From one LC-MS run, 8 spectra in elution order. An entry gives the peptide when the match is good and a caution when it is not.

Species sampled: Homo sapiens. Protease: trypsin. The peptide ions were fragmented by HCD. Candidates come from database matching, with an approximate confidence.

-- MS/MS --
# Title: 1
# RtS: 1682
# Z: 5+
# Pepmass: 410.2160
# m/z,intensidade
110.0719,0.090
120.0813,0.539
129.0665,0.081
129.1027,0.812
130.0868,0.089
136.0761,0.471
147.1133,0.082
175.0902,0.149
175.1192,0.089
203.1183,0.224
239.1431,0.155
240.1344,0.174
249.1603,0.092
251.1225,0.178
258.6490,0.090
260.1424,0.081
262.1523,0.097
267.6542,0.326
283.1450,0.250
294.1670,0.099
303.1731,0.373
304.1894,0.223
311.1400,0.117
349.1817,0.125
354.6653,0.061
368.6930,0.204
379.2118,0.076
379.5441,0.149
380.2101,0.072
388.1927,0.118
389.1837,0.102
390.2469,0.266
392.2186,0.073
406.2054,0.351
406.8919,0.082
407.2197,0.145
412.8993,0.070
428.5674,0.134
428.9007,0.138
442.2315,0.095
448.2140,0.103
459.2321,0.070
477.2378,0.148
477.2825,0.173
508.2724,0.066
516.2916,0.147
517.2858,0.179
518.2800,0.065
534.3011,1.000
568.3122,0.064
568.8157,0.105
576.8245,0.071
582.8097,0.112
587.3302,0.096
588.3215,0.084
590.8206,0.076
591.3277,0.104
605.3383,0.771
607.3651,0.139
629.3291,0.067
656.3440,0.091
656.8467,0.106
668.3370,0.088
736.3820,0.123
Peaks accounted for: {"y1 +K": 147.1133, "y3 +SR": 390.2469, "y4 +S": 477.2825, "y4 2+": 239.1431, "y5 +G": 534.3011, "y5 2+": 267.6542, "y6 +A": 605.3383, "y6 2+": 303.1731, "y7 +M": 736.3820, "y7 2+": 368.6930, "y8 2+ +F": 442.2315, "b2 +MK": 260.1424, "b3 +E": 389.1837, "b4 +K": 517.2858, "b9 2+": 582.8097, "b10 2+ +F": 656.3440, "y1-H2O": 129.1027, "y1-NH3": 130.0868, "y5-H2O": 516.2916, "y5-H2O 2+": 258.6490, "y6-H2O": 587.3302, "y6-H2O 2+": 294.1670, "internal AG": 129.0665, "internal YF-CO": 283.1450, "internal YF": 311.1400, "internal GSSR": 388.1927, "immonium F": 120.0813, "immonium Y": 136.0761, "b10 2+ isotope": 656.8467}
Candidate: MKEKQDKIYFMAGSSRK
How sure: 99%

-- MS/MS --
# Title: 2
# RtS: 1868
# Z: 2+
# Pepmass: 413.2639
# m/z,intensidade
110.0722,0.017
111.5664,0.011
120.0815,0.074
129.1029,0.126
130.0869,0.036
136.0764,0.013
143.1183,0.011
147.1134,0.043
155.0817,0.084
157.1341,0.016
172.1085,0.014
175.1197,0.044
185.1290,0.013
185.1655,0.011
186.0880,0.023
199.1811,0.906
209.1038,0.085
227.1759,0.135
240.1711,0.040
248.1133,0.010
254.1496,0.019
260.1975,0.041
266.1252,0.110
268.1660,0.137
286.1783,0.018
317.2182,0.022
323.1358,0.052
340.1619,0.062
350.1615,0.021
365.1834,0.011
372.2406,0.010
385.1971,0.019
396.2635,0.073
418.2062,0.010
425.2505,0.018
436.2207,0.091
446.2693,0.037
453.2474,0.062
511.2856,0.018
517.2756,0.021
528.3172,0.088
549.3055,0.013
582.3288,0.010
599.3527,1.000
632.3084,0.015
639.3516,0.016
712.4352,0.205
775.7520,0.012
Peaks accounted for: {"y1 +K": 147.1134, "y2 +L": 260.1975, "y3 +G": 317.2182, "y5 +NP": 528.3172, "y6 +A": 599.3527, "y7 +I": 712.4352, "b2 +LI": 227.1759, "y1-H2O": 129.1029, "y1-NH3": 130.0869, "y4-H2O": 396.2635, "y5-NH3": 511.2856, "y6-NH3": 582.3288, "b6-NH3": 549.3055, "a2": 199.1811, "internal PG": 155.0817, "internal IA-CO": 157.1341, "internal IA": 185.1290, "internal AN": 186.0880, "internal PGL": 268.1660, "internal ANPG": 340.1619}
Candidate: LIANPGLK
How sure: 99%

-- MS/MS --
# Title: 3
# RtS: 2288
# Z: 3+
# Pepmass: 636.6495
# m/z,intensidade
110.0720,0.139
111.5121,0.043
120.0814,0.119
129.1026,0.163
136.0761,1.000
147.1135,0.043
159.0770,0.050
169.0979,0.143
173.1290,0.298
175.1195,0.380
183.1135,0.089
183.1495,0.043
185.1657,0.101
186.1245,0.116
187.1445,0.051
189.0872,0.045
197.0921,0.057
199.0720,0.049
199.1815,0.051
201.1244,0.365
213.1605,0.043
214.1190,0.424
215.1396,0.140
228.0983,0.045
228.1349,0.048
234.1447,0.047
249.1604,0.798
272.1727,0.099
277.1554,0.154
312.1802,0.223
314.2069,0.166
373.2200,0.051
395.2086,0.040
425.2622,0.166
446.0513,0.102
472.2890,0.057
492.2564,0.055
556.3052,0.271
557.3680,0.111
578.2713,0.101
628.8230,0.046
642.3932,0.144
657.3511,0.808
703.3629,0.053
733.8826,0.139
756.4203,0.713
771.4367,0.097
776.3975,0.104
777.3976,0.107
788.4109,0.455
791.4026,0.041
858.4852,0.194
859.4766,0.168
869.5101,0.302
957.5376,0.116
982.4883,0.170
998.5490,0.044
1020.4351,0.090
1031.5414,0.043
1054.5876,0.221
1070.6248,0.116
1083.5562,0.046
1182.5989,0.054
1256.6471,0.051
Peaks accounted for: {"y1 +R": 175.1195, "y2 +H": 312.1802, "y3 +I": 425.2622, "y4 +M": 556.3052, "y5 +T": 657.3511, "y6 +V": 756.4203, "y7 +I": 869.5101, "y9 +GQ": 1054.5876, "y11 +SD": 1256.6471, "y11 2+": 628.8230, "b2 +IY": 277.1554, "b10-H2O": 1020.4351, "a2": 249.1604, "internal TG": 159.0770, "internal VT-CO": 173.1290, "internal VT-H2O": 183.1135, "internal IV-CO": 185.1657, "internal VT": 201.1244, "internal IV": 213.1605, "internal IVT": 314.2069, "immonium H": 110.0720, "immonium Y": 136.0761}
Candidate: IYTGSESDGQIVTMIHR via the M+1 peak
How sure: 90%

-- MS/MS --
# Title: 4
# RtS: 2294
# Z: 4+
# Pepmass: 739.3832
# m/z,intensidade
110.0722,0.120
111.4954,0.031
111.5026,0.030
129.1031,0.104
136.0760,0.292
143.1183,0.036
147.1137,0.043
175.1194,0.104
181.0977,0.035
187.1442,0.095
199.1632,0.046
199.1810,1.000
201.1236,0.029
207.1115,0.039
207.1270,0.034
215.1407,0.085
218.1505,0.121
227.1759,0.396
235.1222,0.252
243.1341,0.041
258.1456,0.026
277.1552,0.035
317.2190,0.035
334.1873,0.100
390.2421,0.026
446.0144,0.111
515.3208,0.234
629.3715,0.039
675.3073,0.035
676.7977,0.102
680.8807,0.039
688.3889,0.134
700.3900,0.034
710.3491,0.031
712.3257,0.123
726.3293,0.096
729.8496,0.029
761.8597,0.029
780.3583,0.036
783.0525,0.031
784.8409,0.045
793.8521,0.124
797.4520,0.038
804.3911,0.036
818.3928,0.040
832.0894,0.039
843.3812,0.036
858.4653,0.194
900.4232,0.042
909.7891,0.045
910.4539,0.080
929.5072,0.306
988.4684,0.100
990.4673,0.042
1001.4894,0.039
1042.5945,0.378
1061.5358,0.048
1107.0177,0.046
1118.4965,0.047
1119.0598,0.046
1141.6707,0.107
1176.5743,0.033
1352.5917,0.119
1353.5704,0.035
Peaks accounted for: {"y1 +K": 147.1137, "y2 +A": 218.1505, "y3 +V": 317.2190, "y5 +PT": 515.3208, "y6 +N": 629.3715, "y7 +A": 700.3900, "y9 +GT": 858.4653, "y10 +A": 929.5072, "y11 +L": 1042.5945, "y12 +V": 1141.6707, "y14 2+ +PH": 688.3889, "y26 3+": 909.7891, "b2 +II": 227.1759, "b3 +Y": 390.2421, "y1-H2O": 129.1031, "y2-NH3": 201.1236, "b21-NH3 2+": 1119.0598, "a2": 199.1810, "internal SGL": 258.1456, "internal IY": 277.1552, "internal PHV": 334.1873, "immonium H": 110.0722, "immonium Y": 136.0760}
Candidate: IIYASGLDSHYQTEPHVLAGTANPTVAK via the M+1 peak
How sure: 80%
Other possibilities: IIYASGLDSHYQ(deam)TEPHVLAGTANPTVAK, 10%
The 1 Da shift has two readings: isotope or deamidation.

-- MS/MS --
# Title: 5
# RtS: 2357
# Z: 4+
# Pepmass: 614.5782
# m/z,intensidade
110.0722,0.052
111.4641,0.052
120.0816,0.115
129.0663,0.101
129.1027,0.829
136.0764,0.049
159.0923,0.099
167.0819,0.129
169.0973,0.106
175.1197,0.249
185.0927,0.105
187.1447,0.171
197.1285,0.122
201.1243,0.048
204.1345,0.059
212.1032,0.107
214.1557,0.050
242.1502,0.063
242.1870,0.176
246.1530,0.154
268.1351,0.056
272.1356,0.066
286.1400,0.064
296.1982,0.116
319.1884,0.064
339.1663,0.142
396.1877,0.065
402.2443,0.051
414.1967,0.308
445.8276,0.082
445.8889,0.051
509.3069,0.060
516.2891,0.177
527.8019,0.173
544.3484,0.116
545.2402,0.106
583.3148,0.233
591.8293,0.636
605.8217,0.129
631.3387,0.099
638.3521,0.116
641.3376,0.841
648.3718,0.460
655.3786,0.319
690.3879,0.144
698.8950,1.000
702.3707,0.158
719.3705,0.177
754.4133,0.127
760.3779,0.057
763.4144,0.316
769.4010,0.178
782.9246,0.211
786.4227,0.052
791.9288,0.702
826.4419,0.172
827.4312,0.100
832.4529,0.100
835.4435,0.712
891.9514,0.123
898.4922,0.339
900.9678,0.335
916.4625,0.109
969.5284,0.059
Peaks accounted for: {"y1 +R": 175.1197, "y3 +IN": 402.2443, "y4 +N": 516.2891, "y5 +W": 702.3707, "y7 +PV": 898.4922, "y8 2+ +R": 527.8019, "y9 2+ +Q": 591.8293, "y10 2+ +L": 648.3718, "y11 2+ +T": 698.8950, "y12 2+ +E": 763.4144, "y13 2+ +G": 791.9288, "y14 2+ +S": 835.4435, "y15 2+ +M": 900.9678, "b2 +KL": 242.1870, "b6": 655.3786, "b7 +M": 786.4227, "y2-NH3": 272.1356, "y9-NH3 2+": 583.3148, "y11-NH3 2+": 690.3879, "y12-H2O 2+": 754.4133, "y13-H2O 2+": 782.9246, "y14-H2O 2+": 826.4419, "y15-H2O 2+": 891.9514, "b5-H2O": 509.3069, "b6-NH3": 638.3521, "b6-H2O 2+": 319.1884, "b7-NH3": 769.4010, "internal PS-H2O": 167.0819, "internal PS": 185.0927, "internal PV": 197.1285, "internal LQ-CO": 214.1557, "internal LQ": 242.1502, "internal PST": 286.1400, "internal PSTQ": 414.1967, "internal PSTQM": 545.2402, "immonium W": 159.0923}
Candidate: KLPSTQMSGETLQRPVWNINR
How sure: 99%

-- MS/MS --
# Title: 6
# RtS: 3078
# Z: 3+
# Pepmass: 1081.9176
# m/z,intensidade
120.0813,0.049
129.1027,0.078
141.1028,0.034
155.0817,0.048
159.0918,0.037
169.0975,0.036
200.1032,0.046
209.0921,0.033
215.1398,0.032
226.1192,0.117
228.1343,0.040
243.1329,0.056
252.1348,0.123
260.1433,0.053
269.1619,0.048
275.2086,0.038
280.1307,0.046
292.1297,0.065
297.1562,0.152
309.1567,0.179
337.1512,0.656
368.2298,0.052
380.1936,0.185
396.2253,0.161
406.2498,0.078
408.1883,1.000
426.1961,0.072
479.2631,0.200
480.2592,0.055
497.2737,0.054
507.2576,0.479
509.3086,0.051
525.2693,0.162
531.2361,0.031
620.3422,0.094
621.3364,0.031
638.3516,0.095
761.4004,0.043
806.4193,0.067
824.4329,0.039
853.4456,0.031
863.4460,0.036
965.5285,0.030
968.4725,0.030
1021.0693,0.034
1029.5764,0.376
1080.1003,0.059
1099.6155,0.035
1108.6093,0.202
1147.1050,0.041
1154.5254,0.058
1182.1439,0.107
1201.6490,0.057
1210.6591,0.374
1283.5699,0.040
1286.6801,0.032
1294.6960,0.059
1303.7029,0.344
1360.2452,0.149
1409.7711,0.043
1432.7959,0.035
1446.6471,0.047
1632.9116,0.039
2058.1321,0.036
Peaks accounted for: {"y2 +KK": 275.2086, "y3 +M": 406.2498, "y12": 1432.7959, "y14 +TV": 1632.9116, "y19": 2058.1321, "y19 2+": 1029.5764, "y20 2+ +T": 1080.1003, "y21 2+ +G": 1108.6093, "y22 2+ +F": 1182.1439, "y23 2+ +G": 1210.6591, "y24 2+ +W": 1303.7029, "y25 2+ +I": 1360.2452, "y26 2+ +V": 1409.7711, "b5": 426.1961, "b6 +V": 525.2693, "b7 +I": 638.3516, "b8 +W": 824.4329, "y1-H2O": 129.1027, "y10-NH3": 1201.6490, "y19-NH3 2+": 1021.0693, "y21-H2O 2+": 1099.6155, "y24-H2O 2+": 1294.6960, "b2-H2O": 209.0921, "b3-H2O": 280.1307, "b4-H2O": 337.1512, "b5-H2O": 408.1883, "b6-H2O": 507.2576, "b7-H2O": 620.3422, "b8-H2O": 806.4193, "b9-H2O": 863.4460, "b23-NH3 2+": 1147.1050, "a6": 497.2737, "internal PA-CO": 141.1028, "internal PG": 155.0817, "internal PA": 169.0975, "internal AGA": 200.1032, "internal TL": 215.1398, "internal PAG": 226.1192, "internal GAV": 228.1343, "internal MK": 260.1433, "internal PAGA": 297.1562, "internal PAGAV": 396.2253, "internal PAGAVI": 509.3086, "immonium F": 120.0813, "immonium W": 159.0918}
Candidate: EPAGAVIWGFGTPGATVTVTLRQGQETIMKK
How sure: 90%

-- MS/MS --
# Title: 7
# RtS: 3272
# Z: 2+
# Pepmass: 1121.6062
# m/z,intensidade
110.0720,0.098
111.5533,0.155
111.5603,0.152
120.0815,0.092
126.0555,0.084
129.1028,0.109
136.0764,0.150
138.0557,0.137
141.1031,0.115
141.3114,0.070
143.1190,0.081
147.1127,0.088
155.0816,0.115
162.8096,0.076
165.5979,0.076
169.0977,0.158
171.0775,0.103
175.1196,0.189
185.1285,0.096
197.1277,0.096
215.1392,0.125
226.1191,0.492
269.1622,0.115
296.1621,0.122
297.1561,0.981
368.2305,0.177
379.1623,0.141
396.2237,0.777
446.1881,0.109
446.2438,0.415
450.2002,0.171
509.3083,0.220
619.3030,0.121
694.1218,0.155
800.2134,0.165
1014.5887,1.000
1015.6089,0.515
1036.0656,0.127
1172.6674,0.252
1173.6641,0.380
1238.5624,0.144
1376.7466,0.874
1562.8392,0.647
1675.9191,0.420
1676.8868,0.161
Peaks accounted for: {"y1 +R": 175.1196, "y10": 1014.5887, "y12 +GT": 1172.6674, "y14 +GF": 1376.7466, "y15 +W": 1562.8392, "y16 +I": 1675.9191, "y21 2+": 1036.0656, "b4-H2O": 379.1623, "b5-H2O": 450.2002, "internal PAG": 226.1191, "internal PAGA": 297.1561, "internal PAGAV": 396.2237, "internal PAGAVI": 509.3083, "immonium F": 120.0815}
Candidate: (ac)-EPAGAVIWGFGTPGATVTVTLR
How sure: 90%

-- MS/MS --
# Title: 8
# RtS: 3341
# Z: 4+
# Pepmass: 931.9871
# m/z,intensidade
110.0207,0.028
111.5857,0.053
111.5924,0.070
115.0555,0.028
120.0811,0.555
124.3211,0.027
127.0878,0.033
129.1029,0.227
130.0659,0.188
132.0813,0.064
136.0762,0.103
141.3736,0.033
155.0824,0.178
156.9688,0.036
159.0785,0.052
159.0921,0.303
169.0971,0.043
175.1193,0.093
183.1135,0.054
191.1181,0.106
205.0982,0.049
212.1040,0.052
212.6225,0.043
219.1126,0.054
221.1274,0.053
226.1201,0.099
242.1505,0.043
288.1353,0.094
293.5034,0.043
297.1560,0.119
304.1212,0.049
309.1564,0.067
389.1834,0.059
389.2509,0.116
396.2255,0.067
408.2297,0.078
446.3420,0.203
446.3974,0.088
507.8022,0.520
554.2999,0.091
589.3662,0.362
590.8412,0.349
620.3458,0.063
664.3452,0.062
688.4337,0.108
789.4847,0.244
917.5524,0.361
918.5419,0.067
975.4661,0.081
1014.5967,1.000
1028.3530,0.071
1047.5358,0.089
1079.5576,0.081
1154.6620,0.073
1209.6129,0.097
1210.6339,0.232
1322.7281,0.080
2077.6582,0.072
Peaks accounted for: {"y1 +R": 175.1193, "y3 +TL": 389.2509, "y5 +TV": 589.3662, "y6 +V": 688.4337, "y7 +T": 789.4847, "y9 +GA": 917.5524, "y10 +P": 1014.5967, "y10 2+": 507.8022, "b2 +FA": 219.1126, "b18 2+": 975.4661, "y12-H2O": 1154.6620, "b3-H2O": 288.1353, "a2": 191.1181, "internal PG-CO": 127.0878, "internal PG": 155.0824, "internal AS": 159.0785, "internal PA": 169.0971, "internal GF": 205.0982, "internal PAG": 226.1201, "internal LQ": 242.1505, "internal PAGA": 297.1560, "internal PAGAV": 396.2255, "immonium F": 120.0811, "immonium Y": 136.0762, "immonium W": 159.0921}
Candidate: FASYINNDMVLQKEPAGAVIWGFGTPGATVTVTLR via the M+1 peak
How sure: 85%
Other possibilities: something unlisted, 15%